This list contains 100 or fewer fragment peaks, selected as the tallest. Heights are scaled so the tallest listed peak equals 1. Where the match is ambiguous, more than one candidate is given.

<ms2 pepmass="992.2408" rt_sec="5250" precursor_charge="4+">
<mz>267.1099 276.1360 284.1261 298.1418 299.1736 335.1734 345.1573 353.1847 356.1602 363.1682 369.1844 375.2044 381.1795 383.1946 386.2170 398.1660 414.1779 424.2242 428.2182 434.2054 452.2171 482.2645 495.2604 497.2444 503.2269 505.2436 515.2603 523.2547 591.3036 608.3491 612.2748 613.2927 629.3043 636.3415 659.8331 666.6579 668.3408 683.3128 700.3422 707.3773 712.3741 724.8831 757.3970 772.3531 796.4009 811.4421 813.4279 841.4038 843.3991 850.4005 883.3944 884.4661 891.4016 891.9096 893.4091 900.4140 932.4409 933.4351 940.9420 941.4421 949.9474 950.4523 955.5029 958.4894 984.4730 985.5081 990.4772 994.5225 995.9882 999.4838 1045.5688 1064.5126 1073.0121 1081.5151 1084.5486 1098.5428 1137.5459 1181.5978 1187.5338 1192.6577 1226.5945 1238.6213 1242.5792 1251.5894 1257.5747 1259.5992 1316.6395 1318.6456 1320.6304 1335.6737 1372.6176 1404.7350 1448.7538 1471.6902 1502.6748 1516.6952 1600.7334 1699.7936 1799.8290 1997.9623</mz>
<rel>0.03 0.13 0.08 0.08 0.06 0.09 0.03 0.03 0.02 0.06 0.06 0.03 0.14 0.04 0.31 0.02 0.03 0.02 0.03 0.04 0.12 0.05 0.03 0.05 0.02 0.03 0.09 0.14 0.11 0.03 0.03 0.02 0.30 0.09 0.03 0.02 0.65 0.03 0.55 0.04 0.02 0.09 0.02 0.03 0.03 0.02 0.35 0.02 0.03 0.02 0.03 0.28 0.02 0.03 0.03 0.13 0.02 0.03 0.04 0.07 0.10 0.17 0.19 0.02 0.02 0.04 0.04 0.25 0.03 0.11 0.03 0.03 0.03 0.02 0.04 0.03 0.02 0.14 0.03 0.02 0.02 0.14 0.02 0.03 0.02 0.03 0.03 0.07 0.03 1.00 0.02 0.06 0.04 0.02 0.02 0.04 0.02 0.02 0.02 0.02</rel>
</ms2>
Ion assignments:
mz,ion
386.22,y(3) +PNR
515.26,y(4) +E
629.30,y(5) +N
700.34,y(6) +A
813.43,y(7) +I
884.47,y(8) +A
955.50,y(9) +A
1084.55,y(10) +E
1181.60,y(11) +P
591.30,y(11)++
1238.62,y(12) +G
1335.67,y(13) +P
668.34,y(13)++
1448.75,y(14) +L
724.88,y(14)++
299.17,b(3) +AQV
428.22,b(4) +E
772.35,b(7) +TNE
900.41,b(8) +Q
1187.53,b(11) +GTE
1516.70,b(14) +SKN
1799.83,b(17) +PAD
949.95,b(18)++ +V
1997.96,b(19) +V
999.48,b(19)++
1073.01,b(20)++ +F
1259.60,b(24)++
612.27,y(5)-NH3
683.31,y(6)-NH3
796.40,y(7)-NH3
1318.65,y(13)-NH3
659.83,y(13)-NH3++
883.39,b(8)-NH3
891.40,b(17)-H2O++
940.94,b(18)-H2O++
941.44,b(18)-NH3++
990.48,b(19)-H2O++
1064.51,b(20)-NH3++
276.14,int. FQ
284.13,int. PAD
298.14,int. PEA
345.16,int. FQS-H2O
363.17,int. FQS
375.20,int. VFQ
381.18,int. PGPE
383.19,int. PADV
452.22,int. PGPEA
482.26,int. PADVV
523.25,int. PGPEAA
891.91,b(17)-H2O++ 13C
950.45,b(18)++ 13C
Best match: AQVETNEQGTESKNPADVVFQSSALPGPEAAIANEPNR
Estimated probability: 99%
Modified residues: none
Molecular formula: C167H265N49O63
Theoretical neutral mass: 3964.9039 Da
Bond coverage: 22 of 37
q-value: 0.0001
Source protein: Cuticular protein, putative (IscW_ISCW024407, B7PPI1)
Position in protein: 68-105
Taxon: Ixodes scapularis
Order not shown by the fragments: A1-V3, T5-E7, G9-E11, S12-N14, P15-D17, Q21-A24, P36-R38

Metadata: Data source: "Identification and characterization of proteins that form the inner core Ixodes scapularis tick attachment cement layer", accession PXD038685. The study covers Ixodes scapularis and Oryctolagus cuniculus. The study identifies proteins forming the inner core layer of Ixodes scapularis attachment cement, aiming to find targets whose disruption would prevent tick feeding. Cement was isolated by laser-capture microdissection from cryosections of rabbit skin biopsies at sites where adult female ticks had been attached for 6 h or 24 h, and proteins were identified by LC-MS/MS, with unfed tick mouthparts used for comparison. Sample details: extract: urea protein extract, trypsin digest. The protein sample was treated with trypsin for digestion. Instrument for these spectra: Q Exactive HF.